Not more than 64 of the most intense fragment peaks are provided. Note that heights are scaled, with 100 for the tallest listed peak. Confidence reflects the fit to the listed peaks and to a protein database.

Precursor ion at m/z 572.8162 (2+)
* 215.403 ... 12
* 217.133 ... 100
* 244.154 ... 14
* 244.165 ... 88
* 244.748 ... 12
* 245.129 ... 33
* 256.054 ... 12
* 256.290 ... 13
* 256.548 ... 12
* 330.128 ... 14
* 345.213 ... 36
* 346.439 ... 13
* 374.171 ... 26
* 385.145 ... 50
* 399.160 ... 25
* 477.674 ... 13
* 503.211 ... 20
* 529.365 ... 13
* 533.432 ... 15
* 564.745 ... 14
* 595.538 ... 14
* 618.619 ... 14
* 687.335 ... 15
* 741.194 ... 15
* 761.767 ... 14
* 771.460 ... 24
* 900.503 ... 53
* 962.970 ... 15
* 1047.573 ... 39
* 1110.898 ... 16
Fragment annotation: y2 at 244.165, y3 at 345.213, y7 at 771.460, y8 at 900.503, y9 at 1047.573, b2 at 245.129, b3 at 374.171, b4 at 503.211, b6 at 687.335, a2 at 217.133, int(EEA) at 330.128
Suggested sequence: PFEEALLTPK (prob. 99%)
Formula: C54H85N11O16
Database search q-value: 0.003
From protein: Large ribosomal subunit protein uL15 (rplO, Q8KAJ0)
Protein's organism: Chlorobaculum tepidum
Measured neutral mass: 1143.618 Da
Specificity: one end was not made by the enzyme
Residues the ladder does not order: A5-L6, P9-K10

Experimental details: Sample species: Chlorobaculum tepidum TLS. Sample details: material: extracellular sulfur globules; time: 20 hours post incubation. Peptides were generated by digestion with trypsin. The fragments were produced by HCD.